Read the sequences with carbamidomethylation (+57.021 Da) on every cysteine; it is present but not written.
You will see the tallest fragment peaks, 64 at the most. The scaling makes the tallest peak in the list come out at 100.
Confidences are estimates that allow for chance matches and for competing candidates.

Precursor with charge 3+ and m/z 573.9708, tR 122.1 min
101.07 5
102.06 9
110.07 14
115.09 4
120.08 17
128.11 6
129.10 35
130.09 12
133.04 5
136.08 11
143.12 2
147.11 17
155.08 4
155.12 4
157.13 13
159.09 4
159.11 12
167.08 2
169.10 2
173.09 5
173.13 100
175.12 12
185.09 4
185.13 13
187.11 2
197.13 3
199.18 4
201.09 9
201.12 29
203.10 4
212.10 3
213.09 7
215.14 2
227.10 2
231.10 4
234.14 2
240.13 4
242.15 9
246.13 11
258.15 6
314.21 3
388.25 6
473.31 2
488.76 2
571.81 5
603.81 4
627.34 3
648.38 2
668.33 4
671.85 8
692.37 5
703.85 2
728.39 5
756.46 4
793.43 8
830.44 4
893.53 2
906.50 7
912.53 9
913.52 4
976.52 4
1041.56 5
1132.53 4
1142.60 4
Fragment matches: y1+ +K 147.11, y3+ +LQ 388.25, y8+ 976.52, y8++ 488.76, y10++ +TE 603.81, y11++ +E 668.33, y12++ +A 703.85, b2+ +SI 201.12, b3+ +L 314.21, y1-H2O+ 129.10, y1-NH3+ 130.09, y2-NH3+ 258.15, y8-CH4SO+ 912.53, y9-CH4SO+ 1041.56, y10-CH4SO++ 571.81, y12-CH4SO++ 671.85, a2+ 173.13, Q immonium 101.07, E immonium 102.06
Interpretation: SILAETEGM(ox)LRDLQK 99%
PTMs: oxidation on M9 | Calculated mass: 1718.8873 Da | Explained intensity: 51% | Protein: Ribosome-binding protein 1 (RRBP1, Q9P2E9) | Position in protein: 1133-1147 | Species: Homo sapiens | Residues the ladder does not order: S1-I2, T6-E7, G8-D12, L13-Q14

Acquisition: The sample was prepared from Homo sapiens. Recorded for this sample: material: fibroblast cells; treatment: interleukin 1-beta; extract: nuclear protein fraction; method: data-dependent LC-MS/MS, Q Exactive, label-free. The proteins were cleaved with trypsin. Fragmentation was done with HCD.